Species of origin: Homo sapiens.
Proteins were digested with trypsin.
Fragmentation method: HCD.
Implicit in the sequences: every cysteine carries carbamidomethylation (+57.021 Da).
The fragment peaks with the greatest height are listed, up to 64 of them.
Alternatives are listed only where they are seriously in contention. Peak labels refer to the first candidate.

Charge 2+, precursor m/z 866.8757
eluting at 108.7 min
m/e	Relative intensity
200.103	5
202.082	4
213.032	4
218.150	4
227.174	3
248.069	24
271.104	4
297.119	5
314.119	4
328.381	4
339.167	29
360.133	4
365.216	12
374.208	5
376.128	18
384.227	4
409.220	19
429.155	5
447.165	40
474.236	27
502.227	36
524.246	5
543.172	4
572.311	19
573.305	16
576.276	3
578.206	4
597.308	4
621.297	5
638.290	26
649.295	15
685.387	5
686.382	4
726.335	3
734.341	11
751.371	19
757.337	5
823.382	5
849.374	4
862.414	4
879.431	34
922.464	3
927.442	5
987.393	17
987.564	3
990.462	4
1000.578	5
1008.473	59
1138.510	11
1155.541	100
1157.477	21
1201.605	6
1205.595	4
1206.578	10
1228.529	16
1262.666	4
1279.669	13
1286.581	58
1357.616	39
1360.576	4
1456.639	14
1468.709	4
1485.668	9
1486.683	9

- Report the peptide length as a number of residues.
  It has 14 residues.

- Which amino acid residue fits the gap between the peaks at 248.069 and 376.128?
  A residue mass of 128.059, that of glutamine (Q), matches the observed gap of 128.059.

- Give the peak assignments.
  y3+ +SFR	409.220
y4+ +D	524.246
y5+ +N	638.290
y6+ +I	751.371
y7+ +Q	879.431
y8+ +Q[Deamidated]	1008.473
y9+ +F	1155.541
y10+ +M	1286.581
y11+ +A	1357.616
y12+ +Q	1485.668
b2+ +SC	248.069
b3+ +Q	376.128
b4+ +A	447.165
b5+ +M	578.206
y6-NH3+	734.341
y8-H2O+	990.462
y9-NH3+	1138.510
b4-H2O+	429.155
int(QA)	200.103
int(CQA)	360.133
y12+ M+1	1486.683

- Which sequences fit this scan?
  SCQAMFQ[Deamidated]QINDSFR
Chance of being right: 99%